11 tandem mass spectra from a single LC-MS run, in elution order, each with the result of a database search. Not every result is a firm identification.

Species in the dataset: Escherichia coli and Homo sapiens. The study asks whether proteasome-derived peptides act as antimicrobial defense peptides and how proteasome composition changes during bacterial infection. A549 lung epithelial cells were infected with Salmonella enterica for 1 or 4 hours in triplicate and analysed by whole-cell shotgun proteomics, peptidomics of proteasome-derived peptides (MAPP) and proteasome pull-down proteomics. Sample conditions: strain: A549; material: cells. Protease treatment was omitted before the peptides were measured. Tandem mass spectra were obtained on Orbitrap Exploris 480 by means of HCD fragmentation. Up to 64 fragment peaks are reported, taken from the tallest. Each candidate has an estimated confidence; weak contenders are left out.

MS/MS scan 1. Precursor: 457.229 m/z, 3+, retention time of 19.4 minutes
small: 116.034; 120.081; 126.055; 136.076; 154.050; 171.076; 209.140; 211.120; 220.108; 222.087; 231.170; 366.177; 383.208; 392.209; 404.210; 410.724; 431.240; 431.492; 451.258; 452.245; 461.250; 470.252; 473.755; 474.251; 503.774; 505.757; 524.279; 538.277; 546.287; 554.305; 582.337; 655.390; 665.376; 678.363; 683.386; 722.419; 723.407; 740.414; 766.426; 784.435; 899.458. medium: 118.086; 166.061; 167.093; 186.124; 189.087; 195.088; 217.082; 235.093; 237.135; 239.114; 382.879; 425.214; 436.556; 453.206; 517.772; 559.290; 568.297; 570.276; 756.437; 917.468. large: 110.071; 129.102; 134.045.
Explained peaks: Imm-H at 110.071; y1-H2O at 116.034; y1 at 134.045; a2 at 189.087; b2 at 217.082; y2 at 235.093; int(EVH) at 366.177; a4 at 425.214; b4 at 453.206; b9(2+) at 517.772; b10-H2O(2+) at 559.290; b10(2+) at 568.297; int(PSRLQ) at 582.337; int(PSRLQT) at 683.386; y8-H2O at 899.458; y8 at 917.468
Proposed peptide: SEVHPSRLQTTD (probable)
Bond coverage: 5 of 11; Protein: Signal transducer and activator of transcription 1-alpha/beta (STAT1, P42224); Residues: 710-721; Protein's organism: Homo sapiens

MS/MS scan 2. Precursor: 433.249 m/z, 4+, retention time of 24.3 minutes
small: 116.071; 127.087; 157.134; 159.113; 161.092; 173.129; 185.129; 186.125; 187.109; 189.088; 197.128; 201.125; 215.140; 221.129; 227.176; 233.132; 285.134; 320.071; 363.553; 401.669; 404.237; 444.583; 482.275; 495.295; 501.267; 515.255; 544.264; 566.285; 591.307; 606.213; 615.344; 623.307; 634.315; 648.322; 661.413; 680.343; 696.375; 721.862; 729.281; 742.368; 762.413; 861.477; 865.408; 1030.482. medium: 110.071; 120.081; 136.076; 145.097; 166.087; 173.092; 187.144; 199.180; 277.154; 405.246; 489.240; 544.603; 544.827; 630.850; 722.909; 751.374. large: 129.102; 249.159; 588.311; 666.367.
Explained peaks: a2 at 145.097; b2 at 173.092; y9(3+) at 363.553; y12(3+) at 444.583; y13(3+) at 482.275; y8(2+) at 495.295; y9(2+) at 544.827; y11(2+) at 630.850; y5 at 634.315; y12(2+) at 666.367; y13(2+) at 722.909; y6 at 762.413; y7 at 861.477
Proposed peptide: ATILAGDVKVKKERDS (secure)
Bond coverage: 9 of 15; Protein: Interferon regulatory factor 2-binding protein 2 (IRF2BP2, Q7Z5L9); Residues: 572-587; Protein's organism: Homo sapiens

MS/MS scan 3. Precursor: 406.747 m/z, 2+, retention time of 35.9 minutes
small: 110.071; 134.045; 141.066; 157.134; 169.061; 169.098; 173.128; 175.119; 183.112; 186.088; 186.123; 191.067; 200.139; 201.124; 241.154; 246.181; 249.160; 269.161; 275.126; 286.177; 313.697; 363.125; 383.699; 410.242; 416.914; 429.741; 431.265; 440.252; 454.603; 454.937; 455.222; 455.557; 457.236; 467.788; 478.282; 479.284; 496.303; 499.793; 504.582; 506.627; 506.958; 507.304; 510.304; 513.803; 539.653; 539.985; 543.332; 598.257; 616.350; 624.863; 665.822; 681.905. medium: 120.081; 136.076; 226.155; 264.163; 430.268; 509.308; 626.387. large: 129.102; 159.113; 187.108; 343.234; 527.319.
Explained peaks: a2 at 159.113; b2-H2O at 169.098; b2 at 187.108; int(PK) at 226.155; y2 at 246.181; y5(2+) at 264.163; b3 at 286.177; y6(2+) at 313.697; y3 at 343.234; int(PSPK) at 410.242; y4 at 430.268; y5-H2O at 509.308; y5 at 527.319; y6 at 626.387
Proposed peptide: SVVPSPKV (probable)
Bond coverage: 5 of 7

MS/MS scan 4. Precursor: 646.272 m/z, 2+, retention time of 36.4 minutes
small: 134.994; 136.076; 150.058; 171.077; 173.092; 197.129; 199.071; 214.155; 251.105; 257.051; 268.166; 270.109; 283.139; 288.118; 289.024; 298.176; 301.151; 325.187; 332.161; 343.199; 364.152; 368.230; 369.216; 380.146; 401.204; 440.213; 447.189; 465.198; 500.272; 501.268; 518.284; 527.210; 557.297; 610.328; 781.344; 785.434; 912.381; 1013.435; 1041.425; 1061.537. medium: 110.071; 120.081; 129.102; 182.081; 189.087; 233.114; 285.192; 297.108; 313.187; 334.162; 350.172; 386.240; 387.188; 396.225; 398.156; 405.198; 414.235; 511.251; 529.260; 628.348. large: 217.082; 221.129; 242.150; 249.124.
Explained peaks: none made
Proposed peptide: no peptide assigned

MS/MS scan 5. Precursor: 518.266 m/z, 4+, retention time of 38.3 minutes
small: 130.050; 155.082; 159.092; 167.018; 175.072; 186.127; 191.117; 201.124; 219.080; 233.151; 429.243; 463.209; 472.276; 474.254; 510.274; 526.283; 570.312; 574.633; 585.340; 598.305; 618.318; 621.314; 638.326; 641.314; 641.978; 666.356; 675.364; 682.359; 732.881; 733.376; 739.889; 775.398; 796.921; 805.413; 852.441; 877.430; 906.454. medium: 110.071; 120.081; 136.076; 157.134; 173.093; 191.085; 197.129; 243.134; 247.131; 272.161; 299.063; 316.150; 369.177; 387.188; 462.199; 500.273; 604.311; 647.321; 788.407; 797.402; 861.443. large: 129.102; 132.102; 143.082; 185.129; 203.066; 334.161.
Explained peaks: none made
Proposed peptide: no confident match

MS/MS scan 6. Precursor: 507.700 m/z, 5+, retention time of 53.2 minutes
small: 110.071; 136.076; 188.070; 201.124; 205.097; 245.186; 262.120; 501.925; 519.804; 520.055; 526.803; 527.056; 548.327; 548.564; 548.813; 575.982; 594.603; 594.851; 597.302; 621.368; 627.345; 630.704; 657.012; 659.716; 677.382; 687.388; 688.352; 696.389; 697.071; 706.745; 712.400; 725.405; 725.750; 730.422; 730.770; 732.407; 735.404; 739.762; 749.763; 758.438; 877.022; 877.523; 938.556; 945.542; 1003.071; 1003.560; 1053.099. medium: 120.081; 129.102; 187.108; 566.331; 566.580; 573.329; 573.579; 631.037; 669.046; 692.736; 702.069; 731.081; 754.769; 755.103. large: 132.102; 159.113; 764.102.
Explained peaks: none made
Proposed peptide: no reliable match

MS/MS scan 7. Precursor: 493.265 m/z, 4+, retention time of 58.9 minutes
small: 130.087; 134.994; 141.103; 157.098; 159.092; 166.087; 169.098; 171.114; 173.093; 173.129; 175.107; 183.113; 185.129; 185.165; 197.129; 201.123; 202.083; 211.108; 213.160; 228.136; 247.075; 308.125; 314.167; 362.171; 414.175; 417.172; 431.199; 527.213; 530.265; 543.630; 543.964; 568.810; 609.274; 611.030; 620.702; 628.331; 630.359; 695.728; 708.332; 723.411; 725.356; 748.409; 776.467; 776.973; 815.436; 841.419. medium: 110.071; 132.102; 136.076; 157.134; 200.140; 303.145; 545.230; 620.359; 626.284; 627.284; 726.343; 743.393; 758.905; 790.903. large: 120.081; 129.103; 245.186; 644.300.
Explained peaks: Imm-H at 110.071; Imm-F at 120.081; Imm-W at 159.092; y1 at 166.087; a2 at 200.140; b2-NH3 at 211.108; b2 at 228.136; y2 at 303.145; y5(2+) at 314.167; y3-NH3 at 414.175; y3 at 431.199; y4 at 530.265; y13(3+) at 543.630; y13(3+)+i at 543.964; b6 at 726.343
Proposed peptide: NLNPTWKRFSVPVQHF (secure)
Bond coverage: 8 of 15; Protein: Copine-1 (CPNE1, Q99829); Residues: 184-199; Protein's organism: Homo sapiens

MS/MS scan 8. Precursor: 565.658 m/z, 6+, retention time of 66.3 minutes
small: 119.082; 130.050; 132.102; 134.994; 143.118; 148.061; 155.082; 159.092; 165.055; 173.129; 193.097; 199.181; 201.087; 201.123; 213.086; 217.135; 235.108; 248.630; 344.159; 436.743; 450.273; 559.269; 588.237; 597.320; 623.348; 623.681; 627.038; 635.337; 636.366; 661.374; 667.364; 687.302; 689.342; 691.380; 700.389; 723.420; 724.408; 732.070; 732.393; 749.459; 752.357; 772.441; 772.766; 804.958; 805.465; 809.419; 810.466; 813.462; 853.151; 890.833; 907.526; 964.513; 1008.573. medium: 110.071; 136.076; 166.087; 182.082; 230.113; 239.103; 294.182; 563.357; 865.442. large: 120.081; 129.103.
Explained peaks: none made
Proposed peptide: not identified

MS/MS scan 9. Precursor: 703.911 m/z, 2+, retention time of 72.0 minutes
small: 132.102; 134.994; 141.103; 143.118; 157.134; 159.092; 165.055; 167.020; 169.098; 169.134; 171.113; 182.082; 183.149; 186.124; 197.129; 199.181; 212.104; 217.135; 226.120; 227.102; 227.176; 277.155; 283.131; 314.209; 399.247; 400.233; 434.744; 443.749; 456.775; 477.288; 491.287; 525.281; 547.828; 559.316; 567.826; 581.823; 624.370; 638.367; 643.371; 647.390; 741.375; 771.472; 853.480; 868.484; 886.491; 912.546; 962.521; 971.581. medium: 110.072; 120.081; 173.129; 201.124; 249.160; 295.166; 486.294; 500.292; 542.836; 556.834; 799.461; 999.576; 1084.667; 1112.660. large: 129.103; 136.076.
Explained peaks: Imm-F at 120.081; y1 at 132.102; Imm-Y at 136.076; int(SL-CO) at 173.129; int(GK) at 186.124; int(LL-CO) at 199.181; int(SL) at 201.124; b3-NH3 at 226.120; int(LL) at 227.176; y2-H2O at 277.155; y2 at 295.166; int(SLL) at 314.209; b4 at 399.247; b8(2+) at 400.233; b9-H2O(2+) at 434.744; b9(2+) at 443.749; b10-H2O(2+) at 491.287; b10(2+) at 500.292; b11-H2O(2+) at 547.828; b11(2+) at 556.834; b12(2+) at 638.367; b6 at 643.371; b8 at 799.461; b9-H2O at 868.484; b9 at 886.491; a10 at 971.581; b10 at 999.576; a11 at 1084.667; b11 at 1112.660
Proposed peptide: GGKRPFGVSLLYI (secure)
Bond coverage: 7 of 12; Protein: Proteasome subunit alpha type-4 (PSMA4, P25789); Residues: 125-137; Protein's organism: Homo sapiens

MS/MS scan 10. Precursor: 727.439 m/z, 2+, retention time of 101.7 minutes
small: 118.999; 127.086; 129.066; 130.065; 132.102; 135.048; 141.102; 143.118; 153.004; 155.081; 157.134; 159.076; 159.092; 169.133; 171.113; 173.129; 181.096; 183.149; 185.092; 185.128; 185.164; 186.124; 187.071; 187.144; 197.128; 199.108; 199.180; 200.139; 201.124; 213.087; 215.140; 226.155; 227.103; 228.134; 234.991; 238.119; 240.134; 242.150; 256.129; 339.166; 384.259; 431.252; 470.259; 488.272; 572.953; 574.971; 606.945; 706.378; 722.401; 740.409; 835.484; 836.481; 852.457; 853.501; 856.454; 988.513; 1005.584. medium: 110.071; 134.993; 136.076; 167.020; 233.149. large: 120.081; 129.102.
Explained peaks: b2 at 129.066; y1 at 132.102; y2-H2O at 215.140; y2 at 233.149; b3 at 242.150; y4 at 431.252; y5-H2O at 470.259; y5 at 488.272
Proposed peptide: AGLGLTGLGLLGPTTL (probable)
Bond coverage: 6 of 15; Protein: Protein bicaudal C homolog 1 (BICC1, Q9H694); Residues: 448-463; Protein's organism: Homo sapiens

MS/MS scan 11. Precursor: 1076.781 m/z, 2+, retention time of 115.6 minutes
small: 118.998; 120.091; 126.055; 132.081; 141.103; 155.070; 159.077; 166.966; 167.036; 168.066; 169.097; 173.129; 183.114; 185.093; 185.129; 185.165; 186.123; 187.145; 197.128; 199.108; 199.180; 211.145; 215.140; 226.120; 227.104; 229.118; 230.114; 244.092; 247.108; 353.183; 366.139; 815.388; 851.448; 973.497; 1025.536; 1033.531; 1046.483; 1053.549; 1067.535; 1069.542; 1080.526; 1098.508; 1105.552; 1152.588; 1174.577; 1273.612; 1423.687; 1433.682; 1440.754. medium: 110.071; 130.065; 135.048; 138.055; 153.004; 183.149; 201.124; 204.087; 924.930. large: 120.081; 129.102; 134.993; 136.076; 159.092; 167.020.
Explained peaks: none made
Proposed peptide: no reliable match